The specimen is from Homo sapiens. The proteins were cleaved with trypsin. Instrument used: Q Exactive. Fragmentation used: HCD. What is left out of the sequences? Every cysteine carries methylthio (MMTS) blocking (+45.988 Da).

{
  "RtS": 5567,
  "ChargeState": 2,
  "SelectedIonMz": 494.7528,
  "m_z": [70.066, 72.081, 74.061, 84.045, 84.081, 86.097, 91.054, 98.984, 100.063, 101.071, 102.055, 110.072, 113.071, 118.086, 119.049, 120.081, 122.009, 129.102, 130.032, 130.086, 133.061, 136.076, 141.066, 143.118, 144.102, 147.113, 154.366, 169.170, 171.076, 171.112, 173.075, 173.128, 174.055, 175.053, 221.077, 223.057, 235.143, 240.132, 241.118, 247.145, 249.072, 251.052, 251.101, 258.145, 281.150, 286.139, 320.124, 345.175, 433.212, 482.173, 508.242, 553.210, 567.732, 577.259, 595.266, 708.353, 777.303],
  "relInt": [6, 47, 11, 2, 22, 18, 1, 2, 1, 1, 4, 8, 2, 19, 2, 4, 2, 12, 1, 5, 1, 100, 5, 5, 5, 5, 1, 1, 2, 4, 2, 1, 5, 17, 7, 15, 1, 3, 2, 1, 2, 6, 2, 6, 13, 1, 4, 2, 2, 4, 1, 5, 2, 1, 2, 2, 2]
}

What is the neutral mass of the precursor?
987.491 Da, i.e. (m/z − 1.00728) × 2.

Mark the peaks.
mz,ion
72.08,immonium V
84.05,immonium E-18
84.08,immonium K-17
86.10,immonium L/I
102.06,immonium E
118.09,y1
136.08,immonium Y
240.13,b2-18
241.12,b2-17
251.10,int(SY)
258.15,b2
281.15,y2
345.18,b3
508.24,b4
577.26,b5-18
595.27,b5
708.35,b6

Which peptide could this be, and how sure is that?
KESYSIYV [near certain]

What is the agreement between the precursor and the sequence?
The m/z should be 494.7529 in theory, so the error is -0.3 ppm.

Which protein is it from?
Histone H2B type 3-B (H2BC26, Q8N257), residues 35 to 42 (shared; other genes: 6).

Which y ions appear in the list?
y1 and y2.